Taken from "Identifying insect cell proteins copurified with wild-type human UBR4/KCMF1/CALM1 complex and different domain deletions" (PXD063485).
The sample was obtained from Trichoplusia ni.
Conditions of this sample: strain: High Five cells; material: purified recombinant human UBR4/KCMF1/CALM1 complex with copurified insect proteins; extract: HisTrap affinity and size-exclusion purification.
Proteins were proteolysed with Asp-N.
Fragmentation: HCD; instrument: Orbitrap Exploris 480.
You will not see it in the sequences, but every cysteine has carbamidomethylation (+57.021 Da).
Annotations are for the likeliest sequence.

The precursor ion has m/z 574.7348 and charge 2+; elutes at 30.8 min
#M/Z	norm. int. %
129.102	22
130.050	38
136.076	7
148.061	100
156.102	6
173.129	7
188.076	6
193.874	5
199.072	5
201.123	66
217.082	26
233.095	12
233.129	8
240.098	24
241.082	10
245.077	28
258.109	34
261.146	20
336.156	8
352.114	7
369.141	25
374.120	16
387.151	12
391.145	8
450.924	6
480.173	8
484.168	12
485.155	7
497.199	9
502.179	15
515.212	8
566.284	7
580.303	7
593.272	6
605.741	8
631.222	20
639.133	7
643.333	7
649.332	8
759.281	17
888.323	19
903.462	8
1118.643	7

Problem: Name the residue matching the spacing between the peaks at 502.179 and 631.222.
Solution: The interval measures 129.043 and matches glutamate (E), residue mass 129.043.

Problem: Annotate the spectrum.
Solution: y1 +E 148.06, y2 +I 261.15, b2 +DE 245.08, b3 +E 374.12, b4 +Q 502.18, b5 +E 631.22, b6 +Q 759.28, b7 +E 888.32, y1-H2O 130.05, b4-H2O 484.17, b4-NH3 485.16, a2 217.08, internal EQ-H2O 240.10, internal EQ 258.11, internal EEQ-H2O 369.14, internal EEQ 387.15, internal EQEQ 515.21

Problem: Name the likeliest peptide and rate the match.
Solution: DEEQEQEIE
Match probability: 99%

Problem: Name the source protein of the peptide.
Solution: Tubulin beta chain (LOC113494444, A0A7E5VJV7), residues 437 to 445.